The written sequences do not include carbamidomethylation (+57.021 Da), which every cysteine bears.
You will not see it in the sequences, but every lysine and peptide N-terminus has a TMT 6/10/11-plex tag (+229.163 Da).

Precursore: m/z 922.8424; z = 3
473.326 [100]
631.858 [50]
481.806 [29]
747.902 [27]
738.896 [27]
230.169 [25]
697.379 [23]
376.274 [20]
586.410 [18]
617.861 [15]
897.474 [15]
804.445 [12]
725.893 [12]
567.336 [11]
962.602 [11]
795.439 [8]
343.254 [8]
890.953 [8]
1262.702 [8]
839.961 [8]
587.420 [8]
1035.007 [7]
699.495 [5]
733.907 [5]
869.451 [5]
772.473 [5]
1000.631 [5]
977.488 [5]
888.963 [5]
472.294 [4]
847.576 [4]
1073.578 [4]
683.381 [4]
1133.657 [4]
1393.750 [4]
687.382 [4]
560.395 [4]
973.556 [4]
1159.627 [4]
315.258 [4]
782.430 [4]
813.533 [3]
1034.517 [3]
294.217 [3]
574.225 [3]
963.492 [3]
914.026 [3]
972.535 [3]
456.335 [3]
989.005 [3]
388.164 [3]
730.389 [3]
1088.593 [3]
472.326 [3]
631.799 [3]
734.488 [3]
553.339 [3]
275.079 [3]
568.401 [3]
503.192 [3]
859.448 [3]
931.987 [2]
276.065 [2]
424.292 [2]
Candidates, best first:
- KFLDGNEMTLADCNLLPK, 0.99
Calculated monoisotopic mass: 2765.5064 Da
Error: -0.4 ppm
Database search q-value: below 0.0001
From protein: Chloride intracellular channel protein (CLIC4, A0ABI8AD37)
Stretches of unproven order: G5-N6
Explained peaks: whole tag 230.17, int. CN 275.08, int. DC 276.07, b1++ 294.22, y1 376.27, int. CNL 388.16, b3++ 424.29, y2 473.33, b4++ 481.81, int. DCNL 503.19, b6++ 567.34, y3-H2O 568.40, y3 586.41, b1 587.42, b7++ 631.86, y10++ 687.38, b8++ 697.38, y4 699.50, b2 734.49, b9-H2O++ 738.90, b9++ 747.90, b10-H2O++ 795.44, b10++ 804.45, y5 813.53, b11++ 839.96, b3 847.58, b12-NH3++ 888.96, b12++ 897.47, b4 962.60, y6 973.56, b13++ 977.49, b14++ 1034.52, y7 1088.59, b6 1133.66, y8 1159.63, b7 1262.70, b8 1393.75

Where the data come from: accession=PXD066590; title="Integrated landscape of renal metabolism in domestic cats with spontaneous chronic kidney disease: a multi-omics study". The sample under study is from Felis catus. Recorded for this sample: material: kidney cortex. Cleavage enzyme: trypsin. The mass spectrometer used for acquisition was Orbitrap Fusion Lumos.